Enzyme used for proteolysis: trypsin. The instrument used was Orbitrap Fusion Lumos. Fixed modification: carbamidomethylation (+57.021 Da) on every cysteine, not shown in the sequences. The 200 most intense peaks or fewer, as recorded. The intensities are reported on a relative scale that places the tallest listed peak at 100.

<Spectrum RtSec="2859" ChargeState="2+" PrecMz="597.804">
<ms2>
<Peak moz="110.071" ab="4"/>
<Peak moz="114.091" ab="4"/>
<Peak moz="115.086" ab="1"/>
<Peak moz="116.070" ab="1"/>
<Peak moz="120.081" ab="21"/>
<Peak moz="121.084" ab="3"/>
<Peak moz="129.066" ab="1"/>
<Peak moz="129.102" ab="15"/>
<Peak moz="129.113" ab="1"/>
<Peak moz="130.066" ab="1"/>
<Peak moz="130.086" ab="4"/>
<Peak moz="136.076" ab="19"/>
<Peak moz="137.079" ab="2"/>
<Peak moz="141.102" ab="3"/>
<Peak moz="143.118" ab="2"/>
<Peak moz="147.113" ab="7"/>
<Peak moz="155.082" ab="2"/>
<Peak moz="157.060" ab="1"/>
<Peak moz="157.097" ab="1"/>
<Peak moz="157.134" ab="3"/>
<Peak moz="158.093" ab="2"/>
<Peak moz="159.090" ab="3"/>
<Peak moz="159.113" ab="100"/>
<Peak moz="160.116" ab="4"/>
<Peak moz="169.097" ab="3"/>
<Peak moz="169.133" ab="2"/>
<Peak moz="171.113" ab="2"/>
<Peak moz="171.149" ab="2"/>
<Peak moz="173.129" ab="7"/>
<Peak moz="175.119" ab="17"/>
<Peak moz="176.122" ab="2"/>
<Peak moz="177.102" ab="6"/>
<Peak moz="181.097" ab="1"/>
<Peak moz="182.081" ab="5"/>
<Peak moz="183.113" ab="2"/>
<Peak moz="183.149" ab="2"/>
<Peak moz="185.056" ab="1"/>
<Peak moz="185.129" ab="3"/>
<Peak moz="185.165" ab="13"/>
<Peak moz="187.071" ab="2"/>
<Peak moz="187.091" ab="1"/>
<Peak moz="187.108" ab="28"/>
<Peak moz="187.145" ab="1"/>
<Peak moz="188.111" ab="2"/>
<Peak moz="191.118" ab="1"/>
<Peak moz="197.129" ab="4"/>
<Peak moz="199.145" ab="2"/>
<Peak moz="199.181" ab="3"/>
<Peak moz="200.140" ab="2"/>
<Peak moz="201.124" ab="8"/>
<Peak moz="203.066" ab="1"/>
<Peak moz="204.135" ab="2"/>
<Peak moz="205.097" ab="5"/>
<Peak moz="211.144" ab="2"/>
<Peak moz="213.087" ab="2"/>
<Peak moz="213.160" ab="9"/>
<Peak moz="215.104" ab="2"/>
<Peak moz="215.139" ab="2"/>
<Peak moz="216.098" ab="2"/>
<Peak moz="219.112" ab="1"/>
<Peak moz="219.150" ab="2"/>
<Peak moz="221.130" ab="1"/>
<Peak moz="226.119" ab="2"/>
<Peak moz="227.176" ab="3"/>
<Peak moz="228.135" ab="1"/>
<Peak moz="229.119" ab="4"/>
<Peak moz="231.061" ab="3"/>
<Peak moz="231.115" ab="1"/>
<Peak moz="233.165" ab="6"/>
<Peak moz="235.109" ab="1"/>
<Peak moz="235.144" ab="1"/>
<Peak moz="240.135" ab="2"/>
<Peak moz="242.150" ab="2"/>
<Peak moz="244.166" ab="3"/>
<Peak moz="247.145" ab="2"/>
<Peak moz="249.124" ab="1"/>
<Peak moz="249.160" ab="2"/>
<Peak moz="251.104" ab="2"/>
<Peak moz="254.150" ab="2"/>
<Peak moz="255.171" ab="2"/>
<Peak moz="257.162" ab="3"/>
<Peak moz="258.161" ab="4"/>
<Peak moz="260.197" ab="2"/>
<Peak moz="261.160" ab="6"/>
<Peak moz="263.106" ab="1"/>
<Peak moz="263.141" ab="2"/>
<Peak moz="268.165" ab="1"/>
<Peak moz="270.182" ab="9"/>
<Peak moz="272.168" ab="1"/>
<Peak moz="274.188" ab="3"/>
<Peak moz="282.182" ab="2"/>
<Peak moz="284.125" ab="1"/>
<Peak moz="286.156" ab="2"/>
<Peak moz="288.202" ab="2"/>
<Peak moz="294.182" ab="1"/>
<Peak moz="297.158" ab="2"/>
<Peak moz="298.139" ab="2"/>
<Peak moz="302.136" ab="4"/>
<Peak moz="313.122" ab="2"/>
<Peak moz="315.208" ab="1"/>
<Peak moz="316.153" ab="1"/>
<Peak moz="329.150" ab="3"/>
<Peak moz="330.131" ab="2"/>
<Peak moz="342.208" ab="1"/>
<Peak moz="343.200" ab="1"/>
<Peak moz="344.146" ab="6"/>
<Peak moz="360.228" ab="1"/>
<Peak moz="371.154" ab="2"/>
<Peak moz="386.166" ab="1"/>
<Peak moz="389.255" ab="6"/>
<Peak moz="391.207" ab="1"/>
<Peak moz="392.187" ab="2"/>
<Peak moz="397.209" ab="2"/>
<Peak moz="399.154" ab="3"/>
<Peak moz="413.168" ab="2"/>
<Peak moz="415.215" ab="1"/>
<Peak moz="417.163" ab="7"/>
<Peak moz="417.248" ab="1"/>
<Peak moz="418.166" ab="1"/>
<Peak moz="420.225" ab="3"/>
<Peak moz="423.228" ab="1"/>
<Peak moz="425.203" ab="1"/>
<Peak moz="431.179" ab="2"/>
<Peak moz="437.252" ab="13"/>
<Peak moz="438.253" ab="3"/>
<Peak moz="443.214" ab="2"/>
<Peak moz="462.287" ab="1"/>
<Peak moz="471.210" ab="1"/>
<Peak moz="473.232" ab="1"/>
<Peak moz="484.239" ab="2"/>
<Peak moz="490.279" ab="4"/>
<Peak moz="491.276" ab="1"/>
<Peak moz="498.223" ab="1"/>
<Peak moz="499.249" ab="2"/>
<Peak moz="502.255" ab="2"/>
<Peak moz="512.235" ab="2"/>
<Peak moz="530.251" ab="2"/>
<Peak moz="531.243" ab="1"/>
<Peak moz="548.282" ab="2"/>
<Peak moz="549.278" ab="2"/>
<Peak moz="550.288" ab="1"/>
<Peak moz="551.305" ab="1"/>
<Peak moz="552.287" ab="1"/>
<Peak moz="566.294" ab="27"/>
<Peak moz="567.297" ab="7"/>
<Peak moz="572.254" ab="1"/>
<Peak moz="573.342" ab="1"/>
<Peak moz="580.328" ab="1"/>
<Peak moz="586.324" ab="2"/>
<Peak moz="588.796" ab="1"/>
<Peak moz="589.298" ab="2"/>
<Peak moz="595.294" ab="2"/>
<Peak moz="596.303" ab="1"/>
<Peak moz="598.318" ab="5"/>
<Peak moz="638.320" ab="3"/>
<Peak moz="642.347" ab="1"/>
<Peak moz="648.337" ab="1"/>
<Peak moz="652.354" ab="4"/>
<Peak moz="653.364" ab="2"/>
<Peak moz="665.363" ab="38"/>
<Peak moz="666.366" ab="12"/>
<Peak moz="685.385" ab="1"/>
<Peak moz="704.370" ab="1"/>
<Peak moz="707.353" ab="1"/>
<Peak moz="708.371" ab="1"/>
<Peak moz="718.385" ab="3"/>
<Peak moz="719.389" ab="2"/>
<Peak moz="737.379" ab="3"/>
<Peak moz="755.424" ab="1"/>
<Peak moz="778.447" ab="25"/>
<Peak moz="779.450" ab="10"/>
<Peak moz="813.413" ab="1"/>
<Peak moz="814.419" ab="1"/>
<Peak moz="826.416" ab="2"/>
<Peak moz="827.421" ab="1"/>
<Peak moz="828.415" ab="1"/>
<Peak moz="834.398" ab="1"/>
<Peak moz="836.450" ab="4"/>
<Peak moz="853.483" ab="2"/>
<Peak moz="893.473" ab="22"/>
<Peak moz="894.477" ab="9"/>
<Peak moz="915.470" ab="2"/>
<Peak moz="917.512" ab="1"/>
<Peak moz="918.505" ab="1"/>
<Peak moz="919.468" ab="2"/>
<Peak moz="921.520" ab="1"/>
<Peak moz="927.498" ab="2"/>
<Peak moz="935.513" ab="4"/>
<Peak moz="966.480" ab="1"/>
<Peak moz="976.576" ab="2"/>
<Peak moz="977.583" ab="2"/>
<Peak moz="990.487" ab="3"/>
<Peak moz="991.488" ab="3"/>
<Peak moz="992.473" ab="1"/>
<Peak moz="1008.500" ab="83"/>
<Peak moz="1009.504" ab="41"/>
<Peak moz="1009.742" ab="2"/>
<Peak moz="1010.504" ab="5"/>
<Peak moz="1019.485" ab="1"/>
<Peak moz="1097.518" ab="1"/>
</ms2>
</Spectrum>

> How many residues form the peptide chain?
10 residues in total.

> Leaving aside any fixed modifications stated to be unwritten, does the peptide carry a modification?
No reportable modification.

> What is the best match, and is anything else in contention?
SVDDLVEYVR (prob. 99%)

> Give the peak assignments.
immonium R = 129.113 | immonium Y = 136.076 | immonium Y iso1 = 137.079 | y(1)-17 = 158.093 | a(2) = 159.113 | a(2) iso1 = 160.116 | b(2)-18 = 169.097 | y(1) = 175.119 | y(1) iso1 = 176.122 | internal LV-28 = 185.165 | b(2) = 187.108 | b(2) iso1 = 188.111 | internal DL-28 = 201.124 | internal DD-28 = 203.066 | internal LV = 213.160 | internal VD = 215.104 | internal DL = 229.119 | internal DD = 231.061 | internal YV-28 = 235.144 | y(2)-17 = 257.162 | internal YV = 263.141 | y(2) = 274.188 | b(3)-18 = 284.125 | b(3) = 302.136 | internal VDD = 330.131 | internal DDL = 344.146 | b(4)-18 = 399.154 | b(4) = 417.163 | b(4) iso1 = 418.166 | y(3)-17 = 420.225 | y(3) = 437.252 | y(3) iso1 = 438.253 | internal VDDL = 443.214 | a(5) = 502.255 | b(5)-18 = 512.235 | b(5) = 530.251 | y(4)-18 = 548.282 | y(4) = 566.294 | y(4) iso1 = 567.297 | prec-18^2+ = 588.796 | y(5)-17 = 648.337 | y(5) = 665.363 | y(5) iso1 = 666.366 | y(6) = 778.447 | y(6) iso1 = 779.450 | y(7) = 893.473 | y(7) iso1 = 894.477 | y(8)-18 = 990.487 | y(8)-18 iso1 = 991.488 | y(8) = 1008.500 | y(8) iso1 = 1009.504 | y(8) iso2 = 1010.504